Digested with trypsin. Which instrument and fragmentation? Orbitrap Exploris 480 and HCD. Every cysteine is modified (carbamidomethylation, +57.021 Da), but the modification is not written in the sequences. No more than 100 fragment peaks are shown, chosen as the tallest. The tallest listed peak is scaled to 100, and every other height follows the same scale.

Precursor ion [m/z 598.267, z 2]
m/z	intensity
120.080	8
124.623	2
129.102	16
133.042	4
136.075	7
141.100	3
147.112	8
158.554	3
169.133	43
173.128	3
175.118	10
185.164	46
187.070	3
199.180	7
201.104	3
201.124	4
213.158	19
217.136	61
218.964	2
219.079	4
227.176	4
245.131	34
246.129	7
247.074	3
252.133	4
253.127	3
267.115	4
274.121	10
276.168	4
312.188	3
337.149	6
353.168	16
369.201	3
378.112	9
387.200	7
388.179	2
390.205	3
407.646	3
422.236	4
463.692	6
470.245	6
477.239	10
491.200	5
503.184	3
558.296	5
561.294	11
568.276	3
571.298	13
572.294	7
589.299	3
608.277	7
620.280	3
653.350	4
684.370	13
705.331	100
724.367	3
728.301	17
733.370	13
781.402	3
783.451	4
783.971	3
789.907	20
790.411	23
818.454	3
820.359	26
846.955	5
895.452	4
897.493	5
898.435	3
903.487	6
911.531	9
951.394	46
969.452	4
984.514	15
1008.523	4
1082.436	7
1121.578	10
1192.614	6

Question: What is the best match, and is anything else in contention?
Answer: LMMDPMSGASR
Confidence: very high, 99%

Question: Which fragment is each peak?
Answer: 175.118 y1, 217.136 a2, 245.131 b2, 353.168 y7^2, 378.112 MMD internal, 390.205 y4, 477.239 y5, 491.200 b4, 608.277 y6, 705.331 y7, 820.359 y8, 951.394 y9, 1082.436 y10

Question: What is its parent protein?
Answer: RRM domain-containing protein (hrpr-1, Q9NLD1), residues 231 to 241.

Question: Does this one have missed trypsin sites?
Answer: Zero.